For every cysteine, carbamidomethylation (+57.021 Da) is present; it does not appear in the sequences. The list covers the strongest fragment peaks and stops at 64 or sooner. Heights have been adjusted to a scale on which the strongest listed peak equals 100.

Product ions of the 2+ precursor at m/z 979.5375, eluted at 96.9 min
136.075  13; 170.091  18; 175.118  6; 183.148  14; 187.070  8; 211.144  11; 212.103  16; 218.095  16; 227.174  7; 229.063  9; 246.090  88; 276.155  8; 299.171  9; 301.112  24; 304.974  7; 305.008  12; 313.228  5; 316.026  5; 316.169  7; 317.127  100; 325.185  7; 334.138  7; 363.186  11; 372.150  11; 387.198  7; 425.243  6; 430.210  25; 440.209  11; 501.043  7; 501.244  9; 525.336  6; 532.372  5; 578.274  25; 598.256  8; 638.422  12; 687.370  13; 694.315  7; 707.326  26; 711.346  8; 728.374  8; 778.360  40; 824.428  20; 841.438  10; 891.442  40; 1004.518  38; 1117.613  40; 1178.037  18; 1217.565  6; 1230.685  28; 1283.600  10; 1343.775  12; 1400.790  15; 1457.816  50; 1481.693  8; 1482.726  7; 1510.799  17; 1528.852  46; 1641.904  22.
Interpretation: NMALAGGLLLLLAESQSEK
Confidence: near certain, 99%
Formula: C85H148N22O28S
Monoisotopic mass: 1957.0554 Da
Mass error: +2.6 ppm
Bond coverage: 15 of 18
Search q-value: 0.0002
Observed mass: 1957.060 Da
Order not fixed by the main ion series: N1-M2, S15-Q16, E18-K19
Fragment assignments: 218.095 is a2, 227.174 is internal-LL, 229.063 is b2-17, 246.090 is b2, 276.155 is y2, 299.171 is internal-LAGG, 316.169 is internal-MAL, 317.127 is b3, 363.186 is y3, 430.210 is b4, 501.244 is b5, 578.274 is y5, 598.256 is b7-17, 707.326 is y6, 711.346 is b8-17, 728.374 is b8, 778.360 is y7, 824.428 is b9-17, 891.442 is y8, 1004.518 is y9, 1117.613 is y10, 1230.685 is y11, 1343.775 is y12, 1400.790 is y13, 1457.816 is y14, 1528.852 is y15

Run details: Protease for the digest: trypsin. Peptides were fragmented with HCD and the spectra were recorded on Q Exactive HF-X.